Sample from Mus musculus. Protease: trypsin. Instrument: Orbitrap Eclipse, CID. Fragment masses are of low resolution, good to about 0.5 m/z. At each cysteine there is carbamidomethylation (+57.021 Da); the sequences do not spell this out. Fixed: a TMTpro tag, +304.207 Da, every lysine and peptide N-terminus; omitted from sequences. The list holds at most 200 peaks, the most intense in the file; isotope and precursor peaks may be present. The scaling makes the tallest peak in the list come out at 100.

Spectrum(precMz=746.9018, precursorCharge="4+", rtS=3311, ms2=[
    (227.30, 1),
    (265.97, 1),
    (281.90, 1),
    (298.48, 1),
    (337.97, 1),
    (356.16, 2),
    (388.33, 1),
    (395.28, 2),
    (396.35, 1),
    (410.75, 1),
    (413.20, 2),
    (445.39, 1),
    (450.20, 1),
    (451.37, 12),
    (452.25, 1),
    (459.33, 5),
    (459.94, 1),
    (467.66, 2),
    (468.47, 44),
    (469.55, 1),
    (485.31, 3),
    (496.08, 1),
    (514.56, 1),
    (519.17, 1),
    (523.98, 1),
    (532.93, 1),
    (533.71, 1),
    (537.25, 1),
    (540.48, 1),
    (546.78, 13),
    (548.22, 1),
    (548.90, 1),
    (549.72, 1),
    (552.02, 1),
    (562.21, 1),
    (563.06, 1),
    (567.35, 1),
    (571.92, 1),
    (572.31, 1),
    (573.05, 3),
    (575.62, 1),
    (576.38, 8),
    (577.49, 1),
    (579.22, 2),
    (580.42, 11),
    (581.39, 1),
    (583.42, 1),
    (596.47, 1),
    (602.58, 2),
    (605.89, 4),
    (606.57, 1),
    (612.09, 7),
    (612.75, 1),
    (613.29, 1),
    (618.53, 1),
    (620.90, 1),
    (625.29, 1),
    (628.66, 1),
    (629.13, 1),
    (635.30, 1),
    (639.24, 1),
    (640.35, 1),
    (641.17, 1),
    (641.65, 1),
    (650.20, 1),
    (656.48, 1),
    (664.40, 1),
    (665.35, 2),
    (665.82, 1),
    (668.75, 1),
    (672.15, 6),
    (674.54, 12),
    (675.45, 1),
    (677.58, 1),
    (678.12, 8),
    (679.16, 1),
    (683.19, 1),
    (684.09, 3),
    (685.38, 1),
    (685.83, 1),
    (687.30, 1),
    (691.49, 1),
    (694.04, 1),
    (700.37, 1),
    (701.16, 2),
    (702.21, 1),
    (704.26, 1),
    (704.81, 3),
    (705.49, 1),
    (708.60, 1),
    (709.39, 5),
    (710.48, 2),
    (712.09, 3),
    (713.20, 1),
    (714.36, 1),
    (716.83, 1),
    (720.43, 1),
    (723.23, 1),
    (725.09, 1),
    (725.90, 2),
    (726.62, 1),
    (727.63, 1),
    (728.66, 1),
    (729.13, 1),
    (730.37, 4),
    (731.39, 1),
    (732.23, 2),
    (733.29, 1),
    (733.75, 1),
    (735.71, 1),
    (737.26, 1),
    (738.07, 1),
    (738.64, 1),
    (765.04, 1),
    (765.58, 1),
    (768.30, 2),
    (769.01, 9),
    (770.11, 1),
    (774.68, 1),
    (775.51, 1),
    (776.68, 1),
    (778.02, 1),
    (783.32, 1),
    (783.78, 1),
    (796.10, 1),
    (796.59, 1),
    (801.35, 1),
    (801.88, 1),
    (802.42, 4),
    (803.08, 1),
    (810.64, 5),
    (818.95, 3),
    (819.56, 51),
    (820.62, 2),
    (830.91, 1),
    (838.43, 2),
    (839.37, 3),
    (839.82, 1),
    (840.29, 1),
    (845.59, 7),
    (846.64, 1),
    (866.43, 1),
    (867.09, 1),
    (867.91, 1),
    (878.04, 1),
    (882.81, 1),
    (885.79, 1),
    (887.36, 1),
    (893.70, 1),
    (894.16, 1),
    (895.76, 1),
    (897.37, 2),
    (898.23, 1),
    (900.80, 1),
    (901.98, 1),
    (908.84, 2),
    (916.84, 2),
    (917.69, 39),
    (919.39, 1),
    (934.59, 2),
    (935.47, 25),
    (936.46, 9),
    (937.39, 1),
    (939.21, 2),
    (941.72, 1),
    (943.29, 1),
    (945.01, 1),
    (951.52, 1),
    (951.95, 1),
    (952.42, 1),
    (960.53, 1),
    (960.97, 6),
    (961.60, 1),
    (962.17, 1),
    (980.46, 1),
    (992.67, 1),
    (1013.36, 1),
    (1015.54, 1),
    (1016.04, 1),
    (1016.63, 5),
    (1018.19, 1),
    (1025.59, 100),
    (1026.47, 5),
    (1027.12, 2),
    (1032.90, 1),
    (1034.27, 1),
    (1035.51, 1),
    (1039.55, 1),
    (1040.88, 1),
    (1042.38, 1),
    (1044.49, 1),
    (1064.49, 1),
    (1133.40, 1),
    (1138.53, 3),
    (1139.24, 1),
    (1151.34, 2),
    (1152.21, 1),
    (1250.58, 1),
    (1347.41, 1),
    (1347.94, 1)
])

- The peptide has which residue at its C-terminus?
  That is lysine (K).

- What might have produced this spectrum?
  * AKEVENEQTPVSEPEEEK (prob. 0.99)

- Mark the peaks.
  451.37 y1 +K; 580.42 y2 +E; 709.39 y3 +E; 935.47 y5 +PE; 468.47 y5 2+; 576.38 y7 2+ +SE; 674.54 y9 2+ +PV; 704.81 b7 2+; 769.01 b8 2+ +Q; 819.56 b9 2+ +T; 917.69 b11 2+ +PV; 960.97 b12 2+ +S; 1025.59 b13 2+ +E; 1138.53 b15 2+ +PE; 810.64 b9-H2O 2+; 452.25 y1 isotope; 581.39 y2 isotope; 710.48 y3 isotope; 936.46 y5 isotope